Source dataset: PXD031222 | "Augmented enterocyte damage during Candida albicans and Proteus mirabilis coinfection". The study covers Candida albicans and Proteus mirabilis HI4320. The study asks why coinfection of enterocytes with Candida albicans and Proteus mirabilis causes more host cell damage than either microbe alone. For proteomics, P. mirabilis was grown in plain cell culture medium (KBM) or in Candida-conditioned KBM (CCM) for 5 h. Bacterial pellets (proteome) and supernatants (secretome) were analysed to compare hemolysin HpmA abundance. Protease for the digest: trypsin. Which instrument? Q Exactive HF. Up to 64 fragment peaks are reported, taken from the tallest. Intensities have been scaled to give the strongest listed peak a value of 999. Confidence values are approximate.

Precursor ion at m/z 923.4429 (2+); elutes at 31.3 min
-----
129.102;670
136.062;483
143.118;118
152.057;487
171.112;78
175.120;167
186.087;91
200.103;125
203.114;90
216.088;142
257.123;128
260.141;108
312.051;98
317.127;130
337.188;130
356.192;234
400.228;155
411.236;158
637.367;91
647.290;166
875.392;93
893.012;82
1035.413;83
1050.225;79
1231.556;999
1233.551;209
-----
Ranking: {"VAQGMKPVC(+57.02)VESC(+57.02)PQR": "fairly confident"}
Precursor mass error: +0.9 ppm | Intensity explained: 42% | From protein: Anaerobic dimethyl sulfoxide reductase chain B (dmsB, B4EZ03) | Residues: 133-148 | Protein's organism: Proteus mirabilis | Observed mass: 1844.871 Da
Identified fragments: 1231.556 (y10); 356.192 (b4); 175.120 (y1); 647.290 (y5); 400.228 (y3); 317.127 (int. QGM); 257.123 (int. AQG); 143.118 (a2); 875.392 (y7); 171.112 (b2)